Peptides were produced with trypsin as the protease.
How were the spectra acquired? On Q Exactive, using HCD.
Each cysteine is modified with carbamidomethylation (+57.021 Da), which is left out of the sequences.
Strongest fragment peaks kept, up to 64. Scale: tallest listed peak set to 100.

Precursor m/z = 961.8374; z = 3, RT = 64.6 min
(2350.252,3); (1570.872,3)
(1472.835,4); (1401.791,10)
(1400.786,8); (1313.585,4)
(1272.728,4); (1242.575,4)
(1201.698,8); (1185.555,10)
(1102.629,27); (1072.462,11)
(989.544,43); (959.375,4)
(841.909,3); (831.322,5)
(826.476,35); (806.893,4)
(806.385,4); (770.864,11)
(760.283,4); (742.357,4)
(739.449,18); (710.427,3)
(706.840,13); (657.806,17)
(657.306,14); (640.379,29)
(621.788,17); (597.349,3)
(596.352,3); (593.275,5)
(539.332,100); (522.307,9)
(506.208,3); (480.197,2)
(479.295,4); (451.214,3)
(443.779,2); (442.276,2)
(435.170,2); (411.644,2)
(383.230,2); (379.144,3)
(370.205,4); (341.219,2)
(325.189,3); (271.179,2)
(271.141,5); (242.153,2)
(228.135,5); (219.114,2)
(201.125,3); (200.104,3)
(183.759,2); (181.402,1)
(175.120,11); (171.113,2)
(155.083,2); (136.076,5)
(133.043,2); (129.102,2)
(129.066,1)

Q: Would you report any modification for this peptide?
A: Yep: oxidation on M5.

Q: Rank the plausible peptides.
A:
1) AFCYM(+15.99)AAQLLGAVAGAAVLYSVTPPAVR (confident)

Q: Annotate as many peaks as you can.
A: 129.066 (int. GA) | 133.043 (C(cam) immonium) | 136.076 (Y immonium) | 171.113 (int. LG) | 175.120 (y1) | 200.104 (int. AQ) | 201.125 (int. VT) | 219.114 (b2) | 228.135 (int. GAV) | 242.153 (int. QL) | 271.141 (int. AAQ) | 341.219 (int. LGAV) | 379.144 (b3) | 442.276 (y4) | 522.307 (y5-NH3) | 539.332 (y5) | 640.379 (y6) | 739.449 (y7) | 760.283 (b6) | 826.476 (y8) | 831.322 (b7) | 959.375 (b8) | 989.544 (y9) | 1072.462 (b9) | 1102.629 (y10) | 1185.555 (b10) | 1201.698 (y11) | 1242.575 (b11) | 1272.728 (y12) | 1313.585 (b12) | 1400.786 (y14) | 1401.791 (y14 isotope) | 1570.872 (y16)